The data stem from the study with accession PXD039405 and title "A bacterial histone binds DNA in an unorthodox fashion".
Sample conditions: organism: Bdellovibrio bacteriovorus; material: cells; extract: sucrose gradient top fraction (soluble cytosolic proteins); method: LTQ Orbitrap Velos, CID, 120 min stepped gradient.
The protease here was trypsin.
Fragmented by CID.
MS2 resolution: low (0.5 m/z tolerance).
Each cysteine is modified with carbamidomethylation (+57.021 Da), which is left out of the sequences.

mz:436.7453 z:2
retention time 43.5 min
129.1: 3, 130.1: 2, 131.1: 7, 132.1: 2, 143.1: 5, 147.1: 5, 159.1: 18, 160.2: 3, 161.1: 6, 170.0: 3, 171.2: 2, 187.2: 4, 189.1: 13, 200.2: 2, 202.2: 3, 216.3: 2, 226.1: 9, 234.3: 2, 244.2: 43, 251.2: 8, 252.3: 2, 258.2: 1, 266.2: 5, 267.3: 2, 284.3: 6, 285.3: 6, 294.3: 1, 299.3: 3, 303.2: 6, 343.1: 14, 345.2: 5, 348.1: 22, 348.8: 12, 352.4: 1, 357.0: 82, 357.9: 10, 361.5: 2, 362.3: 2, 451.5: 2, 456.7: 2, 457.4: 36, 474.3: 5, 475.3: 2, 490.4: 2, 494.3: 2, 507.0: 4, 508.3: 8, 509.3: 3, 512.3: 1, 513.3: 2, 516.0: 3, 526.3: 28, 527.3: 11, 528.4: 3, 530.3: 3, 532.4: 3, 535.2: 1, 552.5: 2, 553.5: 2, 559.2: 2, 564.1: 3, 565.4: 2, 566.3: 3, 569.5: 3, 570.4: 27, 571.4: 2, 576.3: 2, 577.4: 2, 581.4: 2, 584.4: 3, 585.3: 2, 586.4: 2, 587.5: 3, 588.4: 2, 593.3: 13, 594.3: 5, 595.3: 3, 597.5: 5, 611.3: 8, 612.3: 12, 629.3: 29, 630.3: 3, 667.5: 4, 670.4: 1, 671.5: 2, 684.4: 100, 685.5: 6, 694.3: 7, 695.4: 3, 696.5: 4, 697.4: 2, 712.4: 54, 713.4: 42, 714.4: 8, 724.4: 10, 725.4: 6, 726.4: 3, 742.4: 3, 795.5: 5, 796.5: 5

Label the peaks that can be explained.
* 147.1 = y1 +K
* 244.2 = y2 +P
* 457.4 = y4 +NV
* 570.4 = y5 +I
* 684.4 = y6 +N
* 189.1 = b2 +ST
* 303.2 = b3 +N
* 530.3 = b5 +IN
* 629.3 = b6 +V
* 726.4 = b7 +P
* 129.1 = y1-H2O
* 226.1 = y2-H2O
* 667.5 = y6-NH3
* 513.3 = b5-NH3
* 611.3 = b6-H2O
* 612.3 = b6-NH3
* 161.1 = a2
* 343.1 = y3 or y6++
* 571.4 = y5 isotope
* 630.3 = b6 isotope
* 685.5 = y6 isotope

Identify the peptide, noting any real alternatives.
{"STNINVPK": "99%"}